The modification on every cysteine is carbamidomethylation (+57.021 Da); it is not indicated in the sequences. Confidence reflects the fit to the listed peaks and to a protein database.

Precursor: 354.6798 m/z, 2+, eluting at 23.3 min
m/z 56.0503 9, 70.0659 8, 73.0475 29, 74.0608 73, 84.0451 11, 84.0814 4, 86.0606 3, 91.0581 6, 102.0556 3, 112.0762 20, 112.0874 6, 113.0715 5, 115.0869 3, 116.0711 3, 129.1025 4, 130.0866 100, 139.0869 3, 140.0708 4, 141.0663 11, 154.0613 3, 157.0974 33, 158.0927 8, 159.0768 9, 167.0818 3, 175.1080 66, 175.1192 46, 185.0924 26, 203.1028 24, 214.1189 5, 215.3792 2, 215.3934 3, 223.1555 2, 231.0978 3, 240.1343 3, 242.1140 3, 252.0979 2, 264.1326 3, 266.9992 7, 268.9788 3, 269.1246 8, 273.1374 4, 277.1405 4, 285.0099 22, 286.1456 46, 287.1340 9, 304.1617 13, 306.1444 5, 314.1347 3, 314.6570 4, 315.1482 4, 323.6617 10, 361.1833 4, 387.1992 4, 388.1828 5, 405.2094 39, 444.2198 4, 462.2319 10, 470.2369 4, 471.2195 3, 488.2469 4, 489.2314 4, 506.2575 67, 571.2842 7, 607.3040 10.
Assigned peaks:
506.2575 → y5
607.3040 → y6 +T
203.1028 → b2 +TT
388.1828 → b4 +NA
488.2469 → y5-H2O
489.2314 → y5-NH3
185.0924 → b2-H2O
74.0608 → a1
175.1080 → a2
269.1246 → internal TNA-H2O
287.1340 → internal TNA
84.0814 → K-NH3 immonium
Ranked matches:
- TTNAKSS (0.80)
- none of these (0.20)
Measured neutral mass: 707.345 Da

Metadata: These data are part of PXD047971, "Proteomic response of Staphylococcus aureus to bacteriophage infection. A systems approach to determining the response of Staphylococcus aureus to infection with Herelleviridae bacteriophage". The specimen is from Staphylococcus aureus. The sample: strain: SA191REV (sequence type 239); material: cells; medium: LB. The digesting enzyme was trypsin. Acquired on Q Exactive HF.